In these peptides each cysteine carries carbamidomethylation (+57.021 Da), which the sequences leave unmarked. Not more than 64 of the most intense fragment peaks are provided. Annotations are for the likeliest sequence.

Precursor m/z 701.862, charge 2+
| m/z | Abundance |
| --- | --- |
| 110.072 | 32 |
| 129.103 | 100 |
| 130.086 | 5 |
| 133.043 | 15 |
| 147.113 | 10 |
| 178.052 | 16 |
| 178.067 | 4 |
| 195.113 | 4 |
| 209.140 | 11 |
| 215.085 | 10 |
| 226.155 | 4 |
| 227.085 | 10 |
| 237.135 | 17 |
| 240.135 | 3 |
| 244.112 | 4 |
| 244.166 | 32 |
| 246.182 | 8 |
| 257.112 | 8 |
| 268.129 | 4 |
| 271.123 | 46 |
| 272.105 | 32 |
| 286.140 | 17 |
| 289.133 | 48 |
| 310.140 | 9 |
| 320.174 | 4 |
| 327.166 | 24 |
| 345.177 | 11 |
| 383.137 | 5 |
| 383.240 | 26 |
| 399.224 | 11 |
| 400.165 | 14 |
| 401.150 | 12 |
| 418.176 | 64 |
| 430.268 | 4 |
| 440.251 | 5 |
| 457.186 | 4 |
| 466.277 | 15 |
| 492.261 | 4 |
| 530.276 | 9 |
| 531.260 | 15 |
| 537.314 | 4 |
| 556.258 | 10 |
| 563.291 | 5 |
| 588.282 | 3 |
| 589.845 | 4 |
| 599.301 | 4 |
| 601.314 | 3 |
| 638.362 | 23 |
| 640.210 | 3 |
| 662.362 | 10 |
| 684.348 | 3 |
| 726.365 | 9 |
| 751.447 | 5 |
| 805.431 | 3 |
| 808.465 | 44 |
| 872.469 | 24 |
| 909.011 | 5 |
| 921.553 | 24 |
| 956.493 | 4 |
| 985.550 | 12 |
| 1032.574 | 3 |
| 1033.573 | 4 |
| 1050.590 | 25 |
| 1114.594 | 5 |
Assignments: 147.11 (y1) | 246.18 (y2) | 383.24 (y3) | 530.28 (y4) | 601.31 (y5) | 872.47 (y8) | 985.55 (y9) | 1114.59 (y10) | 289.13 (b2) | 418.18 (b3) | 531.26 (b4) | 588.28 (b5) | 129.10 (y1-H2O) | 130.09 (y1-NH3) | 466.28 (y4-CH4SO) | 537.31 (y5-CH4SO) | 638.36 (y6-CH4SO) | 751.45 (y7-CH4SO) | 399.22 (y7-H2O++) | 808.47 (y8-CH4SO) | 921.55 (y9-CH4SO) | 1050.59 (y10-CH4SO) | 271.12 (b2-H2O) | 272.11 (b2-NH3) | 400.17 (b3-H2O) | 401.15 (b3-NH3) | 956.49 (b9-CH4SO) | 133.04 (a1) | 209.14 (internal HV-CO) | 237.14 (internal HV) | 457.19 (internal TAM(+15.99)H) | 110.07 (immonium H)
Call: CKELGITAM(+15.99)HVK, 0.99
PTMs: oxidation on M9; Chemical formula: C59H103N17O18S2; Calculated monoisotopic mass: 1401.7108 Da; Share of listed intensity explained: 73%; Bond coverage: 9 of 11; Residues the ladder does not order: C1-K2, I6-T7

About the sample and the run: The biological source of the sample is Arabidopsis thaliana. Sample conditions: material: seedlings, 3 days old; strain: Col-0; genotype: pACTIN2::FLAG-eL18y transgenic; extract: anti-FLAG immunoprecipitate; method: in-gel digest, nanoLC-MS/MS Q Exactive. The digesting enzyme was trypsin. Spectra were acquired by HCD fragmentation.